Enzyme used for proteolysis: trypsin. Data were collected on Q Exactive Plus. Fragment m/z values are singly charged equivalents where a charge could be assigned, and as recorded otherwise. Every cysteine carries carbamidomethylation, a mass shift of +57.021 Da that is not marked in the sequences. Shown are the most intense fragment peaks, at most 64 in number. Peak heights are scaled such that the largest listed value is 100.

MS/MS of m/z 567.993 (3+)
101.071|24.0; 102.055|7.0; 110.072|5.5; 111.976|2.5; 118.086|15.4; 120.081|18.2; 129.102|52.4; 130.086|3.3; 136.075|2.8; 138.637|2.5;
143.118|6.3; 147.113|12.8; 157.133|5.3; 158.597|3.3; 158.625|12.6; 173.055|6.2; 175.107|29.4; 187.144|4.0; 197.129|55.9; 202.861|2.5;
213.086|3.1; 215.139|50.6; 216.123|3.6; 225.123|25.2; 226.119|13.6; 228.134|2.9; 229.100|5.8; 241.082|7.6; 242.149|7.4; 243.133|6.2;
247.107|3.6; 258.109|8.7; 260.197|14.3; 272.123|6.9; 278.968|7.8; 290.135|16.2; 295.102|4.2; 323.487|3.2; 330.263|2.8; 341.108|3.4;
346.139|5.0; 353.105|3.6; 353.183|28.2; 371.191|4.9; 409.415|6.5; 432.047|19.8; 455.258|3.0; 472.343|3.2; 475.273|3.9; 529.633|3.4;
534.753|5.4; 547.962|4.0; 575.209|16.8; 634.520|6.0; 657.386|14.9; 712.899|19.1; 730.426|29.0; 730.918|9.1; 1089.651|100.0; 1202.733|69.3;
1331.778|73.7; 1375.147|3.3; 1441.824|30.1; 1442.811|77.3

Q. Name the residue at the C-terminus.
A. Lysine, K.

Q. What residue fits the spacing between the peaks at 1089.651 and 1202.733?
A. The peaks are 113.082 apart, matching leucine or isoleucine (L/I) with residue mass 113.084.

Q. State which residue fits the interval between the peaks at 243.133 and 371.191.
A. The gap is 128.058, which matches glutamine (Q), residue mass 128.059.

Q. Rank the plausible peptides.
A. ELQELSSSIKDLVLK (confidence 99%)

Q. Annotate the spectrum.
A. 1089.651: y10, 1442.811: y13-NH3, 1331.778: y12, 1202.733: y11, 129.102: y1-H2O, 215.139: a2, 1441.824: y13-H2O, 730.426: y13++, 353.183: b3-H2O, 225.123: b2-H2O, 101.071: immonium Q, 657.386: y12-H2O++, 260.197: y2, 147.113: y1, 258.109: QE internal, 242.149: LQ internal, 102.055: a1, 243.133: b2, 371.191: b3, 130.086: y1-NH3, 472.343: y4

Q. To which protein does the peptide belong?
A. E3 UFM1-protein ligase 1 (UFL1, O94874), residues 771 to 785.